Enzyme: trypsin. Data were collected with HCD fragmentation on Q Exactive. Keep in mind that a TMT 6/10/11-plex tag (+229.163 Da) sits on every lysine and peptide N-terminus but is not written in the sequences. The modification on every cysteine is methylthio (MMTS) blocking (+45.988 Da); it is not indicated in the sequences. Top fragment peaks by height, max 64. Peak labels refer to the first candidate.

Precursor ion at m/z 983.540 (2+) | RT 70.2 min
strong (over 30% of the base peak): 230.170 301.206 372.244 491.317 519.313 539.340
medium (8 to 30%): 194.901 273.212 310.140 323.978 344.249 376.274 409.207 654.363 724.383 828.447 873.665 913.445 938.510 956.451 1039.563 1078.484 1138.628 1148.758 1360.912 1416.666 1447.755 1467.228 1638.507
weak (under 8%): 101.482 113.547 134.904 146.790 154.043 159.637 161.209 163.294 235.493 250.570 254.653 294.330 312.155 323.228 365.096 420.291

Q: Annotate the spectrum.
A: y1+ at 376.27, y2+ at 539.34, y3+ at 654.36, y6+ at 938.51, y7+ at 1039.56, y8+ at 1138.63, y11+ at 1447.76, y11++ at 724.38, b1+ at 301.21, b2+ at 372.24, b3+ at 519.31, b6+ at 828.45, a1+ at 273.21, a2+ at 344.25, a3+ at 491.32, int PPD at 310.14, int PDV at 312.16, int PPDV at 409.21, tag ion at 230.17

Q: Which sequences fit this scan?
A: AAFPPDVTGNLDYK (confident, 99%)

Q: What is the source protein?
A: Myosin regulatory light chain 2, ventricular/cardiac muscle isoform (MYL2, Q7M2V4), residues 140 to 153.

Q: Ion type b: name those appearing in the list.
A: b1, b2, b3 and b6.